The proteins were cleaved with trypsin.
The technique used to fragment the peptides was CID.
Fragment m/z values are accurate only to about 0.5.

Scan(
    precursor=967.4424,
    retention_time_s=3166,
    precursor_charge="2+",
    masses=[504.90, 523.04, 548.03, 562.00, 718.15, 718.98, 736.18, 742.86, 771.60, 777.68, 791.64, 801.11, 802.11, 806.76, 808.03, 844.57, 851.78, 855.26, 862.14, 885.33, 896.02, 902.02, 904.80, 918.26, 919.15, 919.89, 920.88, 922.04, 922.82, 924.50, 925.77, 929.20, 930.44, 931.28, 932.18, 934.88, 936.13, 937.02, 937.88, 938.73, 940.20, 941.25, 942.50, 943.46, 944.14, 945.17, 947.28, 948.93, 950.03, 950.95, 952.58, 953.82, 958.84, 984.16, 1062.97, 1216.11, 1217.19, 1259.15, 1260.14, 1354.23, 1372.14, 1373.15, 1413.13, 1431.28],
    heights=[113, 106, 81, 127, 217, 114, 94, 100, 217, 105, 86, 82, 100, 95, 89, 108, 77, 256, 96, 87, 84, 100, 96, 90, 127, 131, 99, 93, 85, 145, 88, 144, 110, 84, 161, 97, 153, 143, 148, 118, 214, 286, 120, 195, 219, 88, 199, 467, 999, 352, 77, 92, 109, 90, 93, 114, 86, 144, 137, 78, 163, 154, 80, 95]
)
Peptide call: FWEVIC[Carbamidomethyl]DEHGIDQTGK
Probability: 99%
Monoisotopic mass: 1932.8676 Da
Precursor error: +1.4 ppm
Explained intensity: 36%
Backbone bonds with an ion: 7 of 15
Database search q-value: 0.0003
Precursor neutral mass: 1932.870 Da
Order not fixed by the main ion series: F1-E3, C6-D7, G10-I11, D12-K16
Fragment matches: b7 = 950.03, b7 iso1 = 950.95, y8 = 855.26, y7 = 718.15, y12 = 1372.14, b7-H2O = 932.18, y12 iso1 = 1373.15, y11 = 1259.15, y11 iso1 = 1260.14, b4 = 562.00, b9 = 1216.11, y7 iso1 = 718.98, y13++ = 736.18, y9 = 984.16, b9 iso1 = 1217.19, y5 = 548.03, y12-H2O = 1354.23